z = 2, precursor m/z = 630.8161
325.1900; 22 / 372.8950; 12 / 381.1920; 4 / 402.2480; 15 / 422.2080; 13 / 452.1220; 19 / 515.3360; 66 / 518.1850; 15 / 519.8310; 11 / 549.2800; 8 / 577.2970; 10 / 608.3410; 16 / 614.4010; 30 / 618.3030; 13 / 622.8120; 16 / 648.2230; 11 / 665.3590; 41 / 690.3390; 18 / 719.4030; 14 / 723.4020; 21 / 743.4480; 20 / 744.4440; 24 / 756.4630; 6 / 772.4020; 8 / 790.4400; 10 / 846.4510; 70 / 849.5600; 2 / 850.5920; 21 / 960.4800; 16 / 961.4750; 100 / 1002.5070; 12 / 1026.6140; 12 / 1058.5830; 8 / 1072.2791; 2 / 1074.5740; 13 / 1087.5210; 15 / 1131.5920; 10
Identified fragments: {"961.4750": "y8", "846.4510": "y7", "515.3360": "y4", "614.4010": "y5", "743.4480": "y6", "402.2480": "y3", "518.1850": "b5", "1074.5740": "y9", "1131.5920": "y10"}
Proposed peptide: EGIDCEVINLR (0.99)
Chemical formula: C52H89N15O19S
Calculated mass: 1259.6180 Da
Precursor mass error: -0.3 ppm
Backbone bonds with an ion: 8 of 10
From protein: Pyruvate dehydrogenase E1 component subunit beta (CHLRE_16g677026v5, A8JBC6)
Protein's organism: Chlamydomonas reinhardtii
Residues the ladder does not order: N9-R11

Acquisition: The sample under study is from Chlamydomonas reinhardtii. The sample: material: purified mitochondria; extract: immunoprecipitation eluate. Digestion was done with trypsin. Measured on Q Exactive.